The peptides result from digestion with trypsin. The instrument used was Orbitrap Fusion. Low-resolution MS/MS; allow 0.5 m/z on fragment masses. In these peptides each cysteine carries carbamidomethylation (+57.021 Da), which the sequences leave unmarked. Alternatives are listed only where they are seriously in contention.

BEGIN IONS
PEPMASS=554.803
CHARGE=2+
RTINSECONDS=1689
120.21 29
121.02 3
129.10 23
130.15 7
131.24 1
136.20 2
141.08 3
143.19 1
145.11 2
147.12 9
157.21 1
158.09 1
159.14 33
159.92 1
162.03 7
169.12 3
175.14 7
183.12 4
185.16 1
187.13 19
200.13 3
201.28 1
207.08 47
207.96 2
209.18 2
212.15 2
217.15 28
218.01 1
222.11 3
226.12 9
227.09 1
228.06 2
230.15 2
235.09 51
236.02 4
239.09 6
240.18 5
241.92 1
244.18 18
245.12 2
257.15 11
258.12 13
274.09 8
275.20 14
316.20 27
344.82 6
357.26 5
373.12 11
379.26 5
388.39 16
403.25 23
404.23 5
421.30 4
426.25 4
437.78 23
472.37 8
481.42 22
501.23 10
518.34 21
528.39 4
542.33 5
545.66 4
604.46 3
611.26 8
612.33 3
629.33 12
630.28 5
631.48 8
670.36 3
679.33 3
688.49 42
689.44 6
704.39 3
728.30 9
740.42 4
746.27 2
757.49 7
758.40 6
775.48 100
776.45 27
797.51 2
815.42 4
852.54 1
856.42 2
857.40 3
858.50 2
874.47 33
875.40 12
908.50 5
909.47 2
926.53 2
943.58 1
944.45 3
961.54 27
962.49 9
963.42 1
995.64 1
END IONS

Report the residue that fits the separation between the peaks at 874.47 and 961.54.
The separation is 87.07, consistent with serine (S) at residue mass 87.03.

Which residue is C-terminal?
Residue: lysine (K).

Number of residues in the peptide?
It contains 10 residues.

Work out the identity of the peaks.
147.12 [y1 +K], 275.20 [y2 +Q], 518.34 [y4 +DK], 631.48 [y5 +I], 688.49 [y6 +G], 775.48 [y7 +S], 388.39 [y7^2+], 874.47 [y8 +V], 437.78 [y8^2+], 961.54 [y9 +S], 481.42 [y9^2+], 235.09 [b2 +FS], 421.30 [b4 +VS], 129.10 [y1-H2O], 257.15 [y2-H2O], 258.12 [y2-NH3], 501.23 [y4-NH3], 670.36 [y6-H2O], 757.49 [y7-H2O], 857.40 [y8-NH3], 217.15 [b2-H2O], 316.20 [b3-H2O], 207.08 [a2], 403.25 [y3 or b4-H2O], 689.44 [y6 isotope], 776.45 [y7 isotope], 875.40 [y8 isotope]

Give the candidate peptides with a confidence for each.
  FSVSGIDKQK (secure, 99%)